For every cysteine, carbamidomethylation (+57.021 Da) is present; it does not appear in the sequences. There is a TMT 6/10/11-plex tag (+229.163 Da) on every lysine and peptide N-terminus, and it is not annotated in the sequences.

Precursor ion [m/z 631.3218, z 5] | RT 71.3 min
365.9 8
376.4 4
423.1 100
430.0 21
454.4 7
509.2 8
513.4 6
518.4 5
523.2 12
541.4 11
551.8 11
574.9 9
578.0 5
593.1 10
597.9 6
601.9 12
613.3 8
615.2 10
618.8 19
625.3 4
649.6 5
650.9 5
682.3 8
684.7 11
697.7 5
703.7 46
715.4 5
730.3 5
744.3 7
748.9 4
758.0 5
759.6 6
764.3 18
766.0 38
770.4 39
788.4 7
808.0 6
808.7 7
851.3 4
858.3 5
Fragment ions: [(423.1, "y5(2+)"), (703.7, "y16(3+)"), (770.4, "b17(3+)"), (430.0, "b5(2+)"), (601.9, "b8(2+)"), (523.2, "b6(2+)"), (684.7, "y15(3+)"), (541.4, "y11(3+)"), (613.3, "y13(3+)"), (454.4, "b2"), (730.3, "b4")]
Peptide call: SHFEQWGTLTDCVVM(ox)RDPNTKR selected as M+1
Certainty: moderate
Other possibilities: SHFEQWGTLTDCVVM(ox)RDPN(deam)TKR, very weak
Either deamidation, or the instrument picked a heavier isotope.

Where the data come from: The sample material stems from Homo sapiens. The sample: run type: fraction series; material: hiPSC-derived pancreatic endocrine cells and adult pancreatic islets (mixed in TMT pool); extract: basic pH reversed-phase peptide fraction. Digestion enzyme: trypsin. The peptide ions were fragmented by CID; the mass spectrometer was Orbitrap Fusion. MS2 resolution: low (0.5 m/z tolerance).